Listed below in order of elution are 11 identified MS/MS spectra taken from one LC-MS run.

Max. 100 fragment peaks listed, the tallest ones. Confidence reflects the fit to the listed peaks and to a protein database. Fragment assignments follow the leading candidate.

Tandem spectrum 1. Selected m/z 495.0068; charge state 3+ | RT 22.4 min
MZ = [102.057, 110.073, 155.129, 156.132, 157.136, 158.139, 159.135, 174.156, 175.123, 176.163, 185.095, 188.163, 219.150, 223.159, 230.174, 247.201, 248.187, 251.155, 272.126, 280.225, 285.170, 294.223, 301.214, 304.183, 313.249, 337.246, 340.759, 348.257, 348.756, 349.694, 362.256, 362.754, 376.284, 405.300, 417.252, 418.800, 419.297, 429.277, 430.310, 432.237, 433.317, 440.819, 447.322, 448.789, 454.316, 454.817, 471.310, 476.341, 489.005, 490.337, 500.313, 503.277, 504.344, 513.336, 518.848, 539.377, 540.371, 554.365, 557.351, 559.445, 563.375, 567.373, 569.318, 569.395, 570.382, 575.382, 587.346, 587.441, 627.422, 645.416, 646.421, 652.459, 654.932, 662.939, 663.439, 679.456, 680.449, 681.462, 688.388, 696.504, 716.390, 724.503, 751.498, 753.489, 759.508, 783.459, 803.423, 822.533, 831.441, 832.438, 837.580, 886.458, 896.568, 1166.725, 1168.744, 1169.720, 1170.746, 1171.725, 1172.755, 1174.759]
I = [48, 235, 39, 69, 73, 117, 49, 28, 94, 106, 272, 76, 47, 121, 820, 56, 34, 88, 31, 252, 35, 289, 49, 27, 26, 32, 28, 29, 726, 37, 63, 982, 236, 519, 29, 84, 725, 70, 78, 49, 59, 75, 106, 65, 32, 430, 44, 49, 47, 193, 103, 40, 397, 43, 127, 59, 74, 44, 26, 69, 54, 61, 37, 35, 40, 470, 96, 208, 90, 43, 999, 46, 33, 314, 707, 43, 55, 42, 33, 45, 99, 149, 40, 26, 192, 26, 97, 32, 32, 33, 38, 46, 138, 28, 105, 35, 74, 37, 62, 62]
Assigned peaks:
376.284: y1+ +K(+229.16)
447.322: y2+ +A
504.344: y3+ +G
575.382: y4+ +A
646.421: y5+ +A
759.508: y6+ +I
896.568: y7+ +H
448.789: y7++
587.441: b1+ +(+229.16)-K(+229.16)
294.223: b1++
724.503: b2+ +H
362.754: b2++
837.580: b3+ +I
419.297: b3++
454.817: b4++ +A
490.337: b5++ +A
518.848: b6++ +G
554.365: b7++ +A
559.445: a1+
696.504: a2+
489.005: prec-H2O+++
110.073: imm. H
230.174: tag ion
Top candidate: (+229.16)-K(+229.16)HIAAGAK(+229.16)
Confidence: 0.90
Close rivals: none in contention
Elemental formula: C59[13C]12H122N15[15N]3O15 | Mass error: +22.6 ppm

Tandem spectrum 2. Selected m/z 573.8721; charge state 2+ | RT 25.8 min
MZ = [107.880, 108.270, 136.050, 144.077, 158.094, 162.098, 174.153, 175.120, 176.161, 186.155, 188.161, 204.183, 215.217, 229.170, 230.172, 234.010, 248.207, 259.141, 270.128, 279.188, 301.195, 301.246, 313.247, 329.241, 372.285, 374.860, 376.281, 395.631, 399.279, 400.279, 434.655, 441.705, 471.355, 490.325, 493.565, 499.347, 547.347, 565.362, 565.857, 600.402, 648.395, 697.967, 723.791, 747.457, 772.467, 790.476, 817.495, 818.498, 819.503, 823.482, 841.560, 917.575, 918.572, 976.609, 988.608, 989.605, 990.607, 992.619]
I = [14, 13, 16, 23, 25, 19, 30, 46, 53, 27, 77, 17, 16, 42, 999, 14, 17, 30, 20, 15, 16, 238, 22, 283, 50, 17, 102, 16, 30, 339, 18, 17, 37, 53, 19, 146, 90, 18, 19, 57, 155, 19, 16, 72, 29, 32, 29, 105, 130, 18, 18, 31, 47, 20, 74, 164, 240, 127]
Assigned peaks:
376.281: y1+ +K(+229.16)
490.325: y2+ +N
547.347: y3+ +G
648.395: y4+ +T
747.457: y5+ +V
818.498: y6+ +A
329.241: b1+ +(+229.16)-V
400.279: b2+ +A
499.347: b3+ +V
600.402: b4+ +T
301.246: a1+
372.285: a2+
471.355: a3+
565.362: prec-NH3++
230.172: tag ion
Top candidate: (+229.16)-VAVTGNK(+229.16)
Confidence: 0.99
Close rivals: none in contention
Elemental formula: C45[13C]8H93N11[15N]2O14 | Mass error: +10.7 ppm

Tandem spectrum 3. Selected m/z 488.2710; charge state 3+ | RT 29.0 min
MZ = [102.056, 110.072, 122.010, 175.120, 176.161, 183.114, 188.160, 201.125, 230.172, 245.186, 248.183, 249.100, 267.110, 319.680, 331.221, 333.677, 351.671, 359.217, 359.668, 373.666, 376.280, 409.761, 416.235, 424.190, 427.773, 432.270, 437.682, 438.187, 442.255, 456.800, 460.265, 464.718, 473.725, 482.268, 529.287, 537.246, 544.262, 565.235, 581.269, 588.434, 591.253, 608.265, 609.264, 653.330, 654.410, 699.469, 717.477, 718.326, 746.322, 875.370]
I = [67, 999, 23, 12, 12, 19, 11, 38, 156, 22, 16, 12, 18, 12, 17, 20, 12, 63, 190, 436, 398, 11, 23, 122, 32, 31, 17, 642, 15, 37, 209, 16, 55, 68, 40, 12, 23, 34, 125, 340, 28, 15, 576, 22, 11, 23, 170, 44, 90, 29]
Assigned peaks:
376.280: y1+ +K[+229.1629]
245.186: y2++ +L
588.434: y3+ +V
717.477: y4+ +E
427.773: y5++ +H
359.217: b1+ +[+229.1629]-E
460.265: b2+ +T
609.264: b3+ +C[+45.9877]
746.322: b4+ +H
373.666: b4++
875.370: b5+ +E
438.187: b5++
544.262: b7++ +VL
699.469: y4-H2O+
442.255: b2-H2O+
591.253: b3-H2O+
331.221: a1+
432.270: a2+
581.269: a3+
718.326: a4+
482.268: prec-H2O+++
249.100: internal-HE-H2O
267.110: internal-HE
102.056: imm. E
110.072: imm. H
230.172: tag ion
Top candidate: [+229.1629]-ETC[+45.9877]HEVLK[+229.1629]
Confidence: 0.90
Close rivals: none in contention

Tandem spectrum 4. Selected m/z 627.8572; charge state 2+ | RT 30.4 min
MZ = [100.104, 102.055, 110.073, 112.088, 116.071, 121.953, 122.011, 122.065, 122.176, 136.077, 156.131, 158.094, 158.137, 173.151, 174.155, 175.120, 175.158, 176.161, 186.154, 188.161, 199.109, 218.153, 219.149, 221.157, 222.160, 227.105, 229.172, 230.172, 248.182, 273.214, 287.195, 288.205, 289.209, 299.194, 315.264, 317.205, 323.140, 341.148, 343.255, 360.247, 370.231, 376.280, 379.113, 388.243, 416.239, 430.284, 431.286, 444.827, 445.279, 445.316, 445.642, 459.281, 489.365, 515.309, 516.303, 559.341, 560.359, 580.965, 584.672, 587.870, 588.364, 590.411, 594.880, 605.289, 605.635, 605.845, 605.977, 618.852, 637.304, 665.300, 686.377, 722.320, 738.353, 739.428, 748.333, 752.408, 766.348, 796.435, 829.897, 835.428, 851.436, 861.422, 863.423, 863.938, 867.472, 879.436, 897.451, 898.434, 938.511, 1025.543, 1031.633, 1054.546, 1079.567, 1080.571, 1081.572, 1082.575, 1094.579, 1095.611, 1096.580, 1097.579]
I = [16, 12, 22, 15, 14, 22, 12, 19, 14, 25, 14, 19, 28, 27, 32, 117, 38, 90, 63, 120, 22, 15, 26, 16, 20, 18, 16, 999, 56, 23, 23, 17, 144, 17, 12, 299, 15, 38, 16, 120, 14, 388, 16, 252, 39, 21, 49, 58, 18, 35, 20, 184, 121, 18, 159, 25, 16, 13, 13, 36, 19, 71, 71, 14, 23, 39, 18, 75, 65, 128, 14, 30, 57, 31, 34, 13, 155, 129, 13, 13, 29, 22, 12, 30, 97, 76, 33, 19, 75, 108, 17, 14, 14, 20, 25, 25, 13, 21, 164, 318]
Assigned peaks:
376.280: y1+ +K[+229.1629]
489.365: y2+ +I
590.411: y3+ +T
796.435: y5+ +GC[+45.9877]
867.472: y6+ +A
938.511: y7+ +A
317.205: b1+ +[+229.1629]-S
388.243: b2+ +A
459.281: b3+ +A
516.303: b4+ +G
665.300: b5+ +C[+45.9877]
766.348: b6+ +T
879.436: b7+ +I
370.231: b2-H2O+
748.333: b6-H2O+
861.422: b7-H2O+
289.209: a1+
360.247: a2+
431.286: a3+
637.304: a5+
738.353: a6+
851.436: a7+
618.852: prec-H2O++
379.113: internal-AGC[+45.9877]T
230.172: tag ion
Top candidate: [+229.1629]-SAAGC[+45.9877]TIK[+229.1629]
Confidence: 0.90
Close rivals: none in contention

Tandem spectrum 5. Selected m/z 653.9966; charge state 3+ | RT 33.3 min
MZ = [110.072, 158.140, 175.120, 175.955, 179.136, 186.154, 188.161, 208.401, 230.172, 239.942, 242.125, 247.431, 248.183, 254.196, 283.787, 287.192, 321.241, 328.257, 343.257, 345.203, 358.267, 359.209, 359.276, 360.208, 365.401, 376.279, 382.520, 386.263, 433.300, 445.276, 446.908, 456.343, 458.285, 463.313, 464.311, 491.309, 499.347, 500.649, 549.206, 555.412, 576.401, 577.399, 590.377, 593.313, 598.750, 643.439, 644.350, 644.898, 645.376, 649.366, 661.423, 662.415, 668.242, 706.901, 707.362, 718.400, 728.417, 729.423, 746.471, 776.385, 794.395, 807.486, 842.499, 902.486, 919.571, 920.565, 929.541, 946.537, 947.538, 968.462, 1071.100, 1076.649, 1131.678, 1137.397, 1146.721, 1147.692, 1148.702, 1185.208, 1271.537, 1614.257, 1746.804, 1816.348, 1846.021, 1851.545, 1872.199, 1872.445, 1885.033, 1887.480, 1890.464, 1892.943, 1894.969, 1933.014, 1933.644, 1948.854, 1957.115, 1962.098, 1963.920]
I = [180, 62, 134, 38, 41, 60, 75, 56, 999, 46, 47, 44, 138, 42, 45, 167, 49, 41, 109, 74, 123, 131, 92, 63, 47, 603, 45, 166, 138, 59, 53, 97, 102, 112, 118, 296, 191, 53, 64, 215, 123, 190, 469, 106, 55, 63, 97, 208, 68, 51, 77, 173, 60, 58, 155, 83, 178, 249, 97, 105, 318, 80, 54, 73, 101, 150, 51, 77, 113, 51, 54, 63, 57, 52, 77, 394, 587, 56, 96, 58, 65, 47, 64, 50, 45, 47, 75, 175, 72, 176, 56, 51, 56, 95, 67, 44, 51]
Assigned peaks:
376.279: y1+ +K[+229.1629]
491.309: y2+ +D
590.377: y3+ +V
746.471: y5+ +GV
593.313: b3+ +[+229.1629]-SFE
707.362: b4+ +N
794.395: b5+ +S
1271.537: b10+
358.267: y1-H2O+
776.385: b5-H2O+
230.172: tag ion
Top candidate: [+229.1629]-SFENSPSSC[+45.9877]GVVDK[+229.1629]
Confidence: 0.90
Close rivals: none in contention

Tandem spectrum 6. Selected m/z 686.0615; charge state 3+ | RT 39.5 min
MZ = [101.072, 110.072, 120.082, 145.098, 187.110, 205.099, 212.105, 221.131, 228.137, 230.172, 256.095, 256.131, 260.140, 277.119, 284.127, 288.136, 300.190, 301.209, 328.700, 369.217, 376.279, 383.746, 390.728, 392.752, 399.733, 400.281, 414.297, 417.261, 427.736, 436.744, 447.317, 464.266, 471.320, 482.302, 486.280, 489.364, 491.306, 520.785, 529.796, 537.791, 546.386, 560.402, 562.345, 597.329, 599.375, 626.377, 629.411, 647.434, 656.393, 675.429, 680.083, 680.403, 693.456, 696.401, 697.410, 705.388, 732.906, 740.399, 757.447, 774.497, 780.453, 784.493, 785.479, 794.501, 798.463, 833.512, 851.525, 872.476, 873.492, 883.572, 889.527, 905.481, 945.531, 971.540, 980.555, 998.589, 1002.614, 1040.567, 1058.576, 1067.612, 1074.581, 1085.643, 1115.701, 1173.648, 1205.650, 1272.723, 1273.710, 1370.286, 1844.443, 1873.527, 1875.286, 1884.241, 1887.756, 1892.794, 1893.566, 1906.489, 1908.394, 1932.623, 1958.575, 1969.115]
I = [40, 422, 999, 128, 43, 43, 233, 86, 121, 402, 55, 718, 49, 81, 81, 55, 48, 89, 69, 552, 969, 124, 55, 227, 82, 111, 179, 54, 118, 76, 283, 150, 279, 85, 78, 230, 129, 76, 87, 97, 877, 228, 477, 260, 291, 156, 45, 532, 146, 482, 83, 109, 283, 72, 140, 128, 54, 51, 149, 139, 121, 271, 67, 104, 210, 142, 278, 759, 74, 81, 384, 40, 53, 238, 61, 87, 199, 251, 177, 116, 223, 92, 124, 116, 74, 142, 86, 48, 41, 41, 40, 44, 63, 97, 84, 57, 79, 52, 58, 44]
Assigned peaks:
376.279: y1+ +K(+229.16)
489.364: y2+ +L
546.386: y3+ +G
693.456: y4+ +F
794.501: y5+ +T
851.525: y6+ +G
998.589: y7+ +F
1085.643: y8+ +S
400.281: b2+ +(+229.16)-GL
471.320: b3+ +A
599.375: b4+ +Q
656.393: b5+ +G
757.447: b6+ +T
872.476: b7+ +D
971.540: b8+ +V
1058.576: b9+ +S
1205.650: b10+ +F
833.512: y6-H2O+
417.261: y6-H2O++
1067.612: y8-H2O+
1040.567: b9-H2O+
101.072: imm. Q
120.082: imm. F
230.172: tag ion
Top candidate: (+229.16)-GLAQGTDVSFGTFGLK(+229.16)
Confidence: 0.99
Close rivals: none in contention
Elemental formula: C88[13C]8H152N20[15N]2O27 | Mass error: +10.7 ppm

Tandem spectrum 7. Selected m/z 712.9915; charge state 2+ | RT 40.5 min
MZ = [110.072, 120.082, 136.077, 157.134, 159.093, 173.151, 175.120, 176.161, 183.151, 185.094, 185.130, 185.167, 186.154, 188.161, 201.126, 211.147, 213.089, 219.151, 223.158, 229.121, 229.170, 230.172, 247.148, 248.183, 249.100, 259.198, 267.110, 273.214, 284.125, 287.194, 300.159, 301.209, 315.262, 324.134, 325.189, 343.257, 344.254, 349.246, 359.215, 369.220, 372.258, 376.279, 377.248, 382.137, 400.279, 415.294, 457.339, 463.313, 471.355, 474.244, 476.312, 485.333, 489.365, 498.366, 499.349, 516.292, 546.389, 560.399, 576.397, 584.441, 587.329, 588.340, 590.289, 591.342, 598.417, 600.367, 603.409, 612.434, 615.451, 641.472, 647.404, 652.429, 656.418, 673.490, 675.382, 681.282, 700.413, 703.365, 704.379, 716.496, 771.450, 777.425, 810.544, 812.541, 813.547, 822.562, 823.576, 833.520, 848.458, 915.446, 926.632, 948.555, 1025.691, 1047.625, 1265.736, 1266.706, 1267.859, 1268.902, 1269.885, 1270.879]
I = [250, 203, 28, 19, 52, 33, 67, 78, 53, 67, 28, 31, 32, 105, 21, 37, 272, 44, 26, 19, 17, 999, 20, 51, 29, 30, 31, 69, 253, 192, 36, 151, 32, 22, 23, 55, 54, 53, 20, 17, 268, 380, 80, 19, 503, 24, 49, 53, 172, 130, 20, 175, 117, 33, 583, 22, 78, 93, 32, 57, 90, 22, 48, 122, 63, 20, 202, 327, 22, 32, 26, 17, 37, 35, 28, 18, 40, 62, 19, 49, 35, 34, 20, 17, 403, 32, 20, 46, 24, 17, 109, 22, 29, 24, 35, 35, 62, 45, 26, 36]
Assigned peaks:
376.279: y1+ +K(+229.16)
489.365: y2+ +L
546.389: y3+ +G
603.409: y4+ +G
716.496: y5+ +I
813.547: y6+ +P
926.632: y7+ +L
287.194: b1+ +(+229.16)-G
400.279: b2+ +L
499.349: b3+ +V
612.434: b4+ +L
259.198: a1+
471.355: a3+
584.441: a4+
325.189: internal-PIGG
230.172: tag ion
Top candidate: (+229.16)-GLVLPIGGLK(+229.16)
Confidence: 0.99
Close rivals: none in contention
Elemental formula: C62[13C]8H123N13[15N]2O15 | Mass error: +10.7 ppm

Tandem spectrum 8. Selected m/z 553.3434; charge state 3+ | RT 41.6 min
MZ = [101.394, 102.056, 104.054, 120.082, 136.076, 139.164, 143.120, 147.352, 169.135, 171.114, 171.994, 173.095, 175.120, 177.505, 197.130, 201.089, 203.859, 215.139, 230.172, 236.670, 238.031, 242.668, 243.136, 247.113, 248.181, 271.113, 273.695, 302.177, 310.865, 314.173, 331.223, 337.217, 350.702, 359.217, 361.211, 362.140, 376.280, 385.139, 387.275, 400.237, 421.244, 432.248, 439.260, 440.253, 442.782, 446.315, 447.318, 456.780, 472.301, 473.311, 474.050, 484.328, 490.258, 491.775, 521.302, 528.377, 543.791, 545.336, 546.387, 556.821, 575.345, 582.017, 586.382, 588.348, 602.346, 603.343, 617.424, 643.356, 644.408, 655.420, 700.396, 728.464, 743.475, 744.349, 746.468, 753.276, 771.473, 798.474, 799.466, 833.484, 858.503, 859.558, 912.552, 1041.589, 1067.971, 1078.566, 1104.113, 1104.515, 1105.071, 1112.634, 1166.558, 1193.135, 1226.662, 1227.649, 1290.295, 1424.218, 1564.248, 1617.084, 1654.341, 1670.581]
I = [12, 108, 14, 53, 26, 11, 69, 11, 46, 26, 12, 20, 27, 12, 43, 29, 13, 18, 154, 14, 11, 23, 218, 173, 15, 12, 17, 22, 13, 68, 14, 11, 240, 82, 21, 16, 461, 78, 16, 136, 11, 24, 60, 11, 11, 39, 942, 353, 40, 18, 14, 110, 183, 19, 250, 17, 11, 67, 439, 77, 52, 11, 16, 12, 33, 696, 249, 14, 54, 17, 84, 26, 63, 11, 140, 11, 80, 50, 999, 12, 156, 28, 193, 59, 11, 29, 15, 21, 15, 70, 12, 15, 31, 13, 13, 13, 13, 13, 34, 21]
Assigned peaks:
376.280: y1+ +K(+229.16)
447.318: y2+ +A
546.387: y3+ +V
273.695: y3++
617.424: y4+ +A
746.468: y5+ +E
859.558: y6+ +L
359.217: b1+ +(+229.16)-E
490.258: b2+ +M
603.343: b3+ +L
700.396: b4+ +P
799.466: b5+ +V
912.552: b6+ +L
1041.589: b7+ +E
1112.634: b8+ +A
528.377: y3-H2O+
728.464: y5-H2O+
331.223: a1+
575.345: a3+
771.473: a5+
143.120: internal-AV-CO
169.135: internal-PV-CO
171.114: internal-AV
173.095: internal-EA-CO
197.130: internal-PV
201.089: internal-EA
243.136: internal-LE
314.173: internal-LEA
439.260: internal-PVLE
102.056: imm. E
104.054: imm. M
230.172: tag ion
Top candidate: (+229.16)-EMLPVLEAVAK(+229.16)
Confidence: 0.99
Close rivals: none in contention
Elemental formula: C70[13C]8H134N14[15N]2O20S | Mass error: +11.7 ppm

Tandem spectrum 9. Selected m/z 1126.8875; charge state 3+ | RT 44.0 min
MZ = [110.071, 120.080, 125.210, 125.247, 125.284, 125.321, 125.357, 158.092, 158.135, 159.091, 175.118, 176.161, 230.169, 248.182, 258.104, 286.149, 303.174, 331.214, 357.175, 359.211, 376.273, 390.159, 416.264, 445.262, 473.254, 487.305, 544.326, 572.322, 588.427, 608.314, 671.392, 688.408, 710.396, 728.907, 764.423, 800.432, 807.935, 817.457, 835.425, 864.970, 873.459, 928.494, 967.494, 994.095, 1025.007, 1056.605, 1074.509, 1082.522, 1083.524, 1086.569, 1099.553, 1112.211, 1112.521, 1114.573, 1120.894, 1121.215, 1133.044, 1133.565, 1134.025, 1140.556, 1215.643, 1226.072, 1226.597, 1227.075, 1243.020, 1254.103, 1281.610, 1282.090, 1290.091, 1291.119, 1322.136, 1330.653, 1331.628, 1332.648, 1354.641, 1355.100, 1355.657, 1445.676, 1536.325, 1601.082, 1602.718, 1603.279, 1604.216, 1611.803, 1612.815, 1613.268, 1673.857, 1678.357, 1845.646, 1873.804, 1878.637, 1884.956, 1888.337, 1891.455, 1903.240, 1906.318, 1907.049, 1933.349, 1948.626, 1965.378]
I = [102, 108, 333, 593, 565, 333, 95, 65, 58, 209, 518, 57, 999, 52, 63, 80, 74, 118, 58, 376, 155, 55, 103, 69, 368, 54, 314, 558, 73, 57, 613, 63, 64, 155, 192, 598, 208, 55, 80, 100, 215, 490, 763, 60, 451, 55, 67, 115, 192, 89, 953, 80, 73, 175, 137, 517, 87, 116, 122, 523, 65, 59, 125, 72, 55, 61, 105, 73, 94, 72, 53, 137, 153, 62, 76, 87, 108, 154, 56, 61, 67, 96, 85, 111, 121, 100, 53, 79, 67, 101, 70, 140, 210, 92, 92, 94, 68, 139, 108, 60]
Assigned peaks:
175.118: y1+ +R
303.174: y2+ +Q
416.264: y3+ +L
710.396: y5+ +FF
873.459: y6+ +Y
1099.553: y8+ +PE
728.907: y9++ +K[+229.1629]
764.423: y10++ +A
807.935: y11++ +S
967.494: y14++ +GC[+45.9877]L
1025.007: y15++ +D
1082.522: y16++ +D
1133.044: y17++ +T
1226.072: y18++ +W
1354.641: y20++ +EQ
359.211: b1+ +[+229.1629]-E
473.254: b2+ +N
572.322: b3+ +V
671.392: b4+ +V
800.432: b5+ +E
928.494: b6+ +Q
1114.573: b7+ +W
1330.653: b9+ +TD
1445.676: b10+ +D
1140.556: b16++
158.092: y1-NH3+
286.149: y2-NH3+
1281.610: y19-NH3++
331.214: a1+
445.262: a2+
544.326: a3+
1086.569: a7+
1120.894: prec-H2O+++
1121.215: prec-NH3+++
357.175: internal-VEQ
120.080: imm. F
159.091: imm. W
230.169: tag ion
Top candidate: [+229.1629]-ENVVEQWTDDGC[+45.9877]LSAK[+229.1629]PEYFFLQR
Confidence: 0.90
Close rivals: none in contention

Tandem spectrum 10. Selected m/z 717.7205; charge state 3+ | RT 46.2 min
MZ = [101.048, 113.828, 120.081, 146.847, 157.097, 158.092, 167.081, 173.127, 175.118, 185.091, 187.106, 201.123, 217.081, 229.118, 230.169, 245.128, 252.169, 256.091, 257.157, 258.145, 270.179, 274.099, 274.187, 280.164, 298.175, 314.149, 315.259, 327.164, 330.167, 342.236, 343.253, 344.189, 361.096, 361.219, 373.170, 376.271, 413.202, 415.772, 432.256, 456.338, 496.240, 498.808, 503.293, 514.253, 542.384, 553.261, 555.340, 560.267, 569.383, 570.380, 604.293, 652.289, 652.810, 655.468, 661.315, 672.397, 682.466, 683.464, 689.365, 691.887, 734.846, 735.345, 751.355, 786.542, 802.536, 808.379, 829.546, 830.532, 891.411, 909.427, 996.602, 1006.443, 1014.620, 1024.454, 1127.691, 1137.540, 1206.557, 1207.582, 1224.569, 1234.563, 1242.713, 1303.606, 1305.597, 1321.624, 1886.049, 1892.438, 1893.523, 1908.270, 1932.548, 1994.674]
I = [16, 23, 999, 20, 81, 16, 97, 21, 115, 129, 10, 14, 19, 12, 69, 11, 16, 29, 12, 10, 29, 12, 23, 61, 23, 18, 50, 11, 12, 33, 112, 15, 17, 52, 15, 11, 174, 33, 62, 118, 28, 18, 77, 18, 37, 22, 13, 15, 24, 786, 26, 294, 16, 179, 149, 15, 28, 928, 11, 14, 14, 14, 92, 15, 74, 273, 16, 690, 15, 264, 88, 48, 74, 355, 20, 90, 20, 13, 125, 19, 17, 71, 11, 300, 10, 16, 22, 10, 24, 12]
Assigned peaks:
175.118: y1+ +R
274.187: y2+ +V
361.219: y3+ +S
432.256: y4+ +A
503.293: y5+ +A
652.289: y6+ +C[+45.9877]
751.355: y7+ +V
808.379: y8+ +G
909.427: y9+ +T
1024.454: y10+ +D
1137.540: y11+ +I
1224.569: y12+ +S
1321.624: y13+ +P
661.315: y13++
734.846: y14++ +F
343.253: b1+ +[+229.1629]-I
456.338: b2+ +L
570.380: b3+ +N
683.464: b4+ +I
830.532: b5+ +F
1014.620: b7+ +PS
1127.691: b8+ +I
158.092: y1-NH3+
257.157: y2-NH3+
344.189: y3-NH3+
891.411: y9-H2O+
1006.443: y10-H2O+
560.267: y11-H2O++
1206.557: y12-H2O+
1303.606: y13-H2O+
996.602: b7-H2O+
315.259: a1+
542.384: a3+
655.468: a4+
802.536: a5+
157.097: internal-GV
167.081: internal-PS-H2O
173.127: internal-SI-CO
185.091: internal-PS
187.106: internal-SV
201.123: internal-SI
217.081: internal-DT
229.118: internal-ID
245.128: internal-FP
258.145: internal-TGV
280.164: internal-PSI-H2O
298.175: internal-PSI
330.167: internal-IDT
373.170: internal-DTGV
413.202: internal-PSID
514.253: internal-PSIDT
120.081: imm. F
230.169: tag ion
735.345: y14++ 13C
Top candidate: [+229.1629]-ILNIFPSIDTGVC[+45.9877]AASVR
Confidence: 0.90
Close rivals: none in contention

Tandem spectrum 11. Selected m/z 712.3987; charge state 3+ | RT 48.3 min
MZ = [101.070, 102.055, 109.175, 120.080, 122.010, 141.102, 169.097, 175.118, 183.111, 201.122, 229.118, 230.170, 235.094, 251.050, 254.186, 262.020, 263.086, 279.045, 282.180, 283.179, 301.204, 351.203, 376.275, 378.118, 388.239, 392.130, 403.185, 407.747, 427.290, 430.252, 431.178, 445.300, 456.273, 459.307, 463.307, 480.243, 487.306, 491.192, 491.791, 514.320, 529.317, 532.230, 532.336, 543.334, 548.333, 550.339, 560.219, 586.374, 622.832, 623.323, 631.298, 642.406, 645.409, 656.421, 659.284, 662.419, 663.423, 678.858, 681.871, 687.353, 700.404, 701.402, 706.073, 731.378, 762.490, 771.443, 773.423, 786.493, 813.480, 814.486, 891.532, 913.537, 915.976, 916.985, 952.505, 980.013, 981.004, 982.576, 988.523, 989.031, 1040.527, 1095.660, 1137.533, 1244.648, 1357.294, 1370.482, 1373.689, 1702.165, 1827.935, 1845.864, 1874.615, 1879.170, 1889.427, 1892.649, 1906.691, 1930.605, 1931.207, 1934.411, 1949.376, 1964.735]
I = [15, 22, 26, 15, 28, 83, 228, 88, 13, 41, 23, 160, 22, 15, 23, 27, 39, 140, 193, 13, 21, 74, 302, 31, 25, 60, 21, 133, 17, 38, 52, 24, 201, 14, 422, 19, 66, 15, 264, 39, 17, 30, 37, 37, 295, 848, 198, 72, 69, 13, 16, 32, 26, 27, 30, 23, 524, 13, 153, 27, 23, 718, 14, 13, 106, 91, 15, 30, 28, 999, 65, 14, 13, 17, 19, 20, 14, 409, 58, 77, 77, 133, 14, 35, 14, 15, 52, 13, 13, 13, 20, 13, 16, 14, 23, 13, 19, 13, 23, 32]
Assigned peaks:
376.275: y1+ +K[+229.1629]
463.307: y2+ +S
550.339: y3+ +S
663.423: y4+ +L
762.490: y5+ +V
891.532: y6+ +E
1040.527: y7+ +C[+45.9877]
388.239: b2+ +[+229.1629]-GT
487.306: b3+ +V
586.374: b4+ +V
701.402: b5+ +D
814.486: b6+ +I
982.576: b8+ +PA
1095.660: b9+ +L
1244.648: b10+ +C[+45.9877]
1373.689: b11+ +E
445.300: y2-H2O+
645.409: y4-H2O+
786.493: a6+
141.102: internal-PA-CO
169.097: internal-PA
183.111: internal-TV-H2O
201.122: internal-TV
229.118: internal-DI
235.094: internal-LC[+45.9877]-CO
251.050: internal-C[+45.9877]E-CO
263.086: internal-LC[+45.9877]
279.045: internal-C[+45.9877]E
282.180: internal-IPA
392.130: internal-LC[+45.9877]E
431.178: internal-PALC[+45.9877]
560.219: internal-PALC[+45.9877]E
659.284: internal-PALC[+45.9877]EV
102.055: imm. E
230.170: tag ion
Top candidate: [+229.1629]-GTVVDIPALC[+45.9877]EVLSSK[+229.1629]
Confidence: 0.90
Close rivals: none in contention

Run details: A single TMT-labelled proteomics run of an Erwinia sample, apparently testing acquisition settings (Top10 HCD, isolation width 2, stepped collision energy 45, 60 min gradient). Proteolysis: trypsin. Spectra were acquired by HCD fragmentation.